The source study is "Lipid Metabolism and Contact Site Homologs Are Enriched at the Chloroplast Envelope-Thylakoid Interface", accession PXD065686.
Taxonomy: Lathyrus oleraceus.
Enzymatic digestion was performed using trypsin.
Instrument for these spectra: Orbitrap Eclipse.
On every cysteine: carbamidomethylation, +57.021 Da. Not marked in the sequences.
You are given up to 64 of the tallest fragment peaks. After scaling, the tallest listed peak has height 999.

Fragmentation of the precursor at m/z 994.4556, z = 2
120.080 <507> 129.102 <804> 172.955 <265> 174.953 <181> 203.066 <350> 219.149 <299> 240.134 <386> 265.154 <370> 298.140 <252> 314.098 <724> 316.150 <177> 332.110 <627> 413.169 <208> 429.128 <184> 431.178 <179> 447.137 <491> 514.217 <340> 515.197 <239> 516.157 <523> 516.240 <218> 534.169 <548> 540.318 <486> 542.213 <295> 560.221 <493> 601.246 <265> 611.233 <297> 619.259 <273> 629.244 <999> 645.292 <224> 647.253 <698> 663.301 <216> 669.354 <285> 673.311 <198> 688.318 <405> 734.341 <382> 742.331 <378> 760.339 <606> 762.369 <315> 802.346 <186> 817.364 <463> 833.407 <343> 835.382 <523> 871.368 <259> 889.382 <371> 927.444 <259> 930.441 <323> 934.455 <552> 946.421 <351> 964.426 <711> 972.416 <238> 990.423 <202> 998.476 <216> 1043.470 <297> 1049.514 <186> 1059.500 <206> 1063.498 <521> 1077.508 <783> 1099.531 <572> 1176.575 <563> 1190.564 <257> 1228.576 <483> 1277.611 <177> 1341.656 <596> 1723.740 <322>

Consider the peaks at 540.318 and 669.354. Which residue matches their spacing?
A difference of 129.036 is observed; it matches glutamate (E), residue mass 129.043.

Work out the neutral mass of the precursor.
The m/z less the proton mass (1.00728), all multiplied by 2, is 1986.897 Da.

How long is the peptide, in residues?
Residue count: 17.

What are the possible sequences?
DSEDSLLETAEEEKFVF
Confidence: firm, 99%
Alternative assignments: n/a

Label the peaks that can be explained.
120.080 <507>[F immonium] 129.102 <804>[unknown] 172.955 <265>[unknown] 174.953 <181>[unknown] 203.066 <350>[b(2)] 219.149 <299>[unknown] 240.134 <386>[unknown] 265.154 <370>[y(2)] 298.140 <252>[int(DSL-18)] 314.098 <724>[b(3)-18] 316.150 <177>[int(DSL)] 332.110 <627>[b(3)] 413.169 <208>[unknown] 429.128 <184>[b(4)-18] 431.178 <179>[int(ETAE)] 447.137 <491>[b(4)] 514.217 <340>[unknown] 515.197 <239>[unknown] 516.157 <523>[b(5)-18] 516.240 <218>[unknown] 534.169 <548>[b(5)] 540.318 <486>[y(4)] 542.213 <295>[unknown] 560.221 <493>[unknown] 601.246 <265>[unknown] 611.233 <297>[unknown] 619.259 <273>[a(6)] 629.244 <999>[b(6)-18] 645.292 <224>[unknown] 647.253 <698>[b(6)] 663.301 <216>[unknown] 669.354 <285>[y(5)] 673.311 <198>[unknown] 688.318 <405>[unknown] 734.341 <382>[unknown] 742.331 <378>[b(7)-18] 760.339 <606>[b(7)] 762.369 <315>[unknown] 802.346 <186>[unknown] 817.364 <463>[unknown] 833.407 <343>[unknown] 835.382 <523>[unknown] 871.368 <259>[b(8)-18] 889.382 <371>[b(8)] 927.444 <259>[y(7)] 930.441 <323>[unknown] 934.455 <552>[unknown] 946.421 <351>[unknown] 964.426 <711>[unknown] 972.416 <238>[b(9)-18] 990.423 <202>[b(9)] 998.476 <216>[y(8)] 1043.470 <297>[unknown] 1049.514 <186>[unknown] 1059.500 <206>[unknown] 1063.498 <521>[unknown] 1077.508 <783>[unknown] 1099.531 <572>[y(9)] 1176.575 <563>[unknown] 1190.564 <257>[unknown] 1228.576 <483>[y(10)] 1277.611 <177>[unknown] 1341.656 <596>[y(11)] 1723.740 <322>[b(15)]

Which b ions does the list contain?
b2, b3, b4, b5, b6, b7, b8, b9 and b15.

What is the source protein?
Protein TIC110, chloroplastic (TIC110, O24303, Pisum sativum), residues 980 to 996 (other genes whose proteins hold it: 1).

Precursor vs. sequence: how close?
The error is +1.0 ppm relative to the theoretical m/z of 994.4546.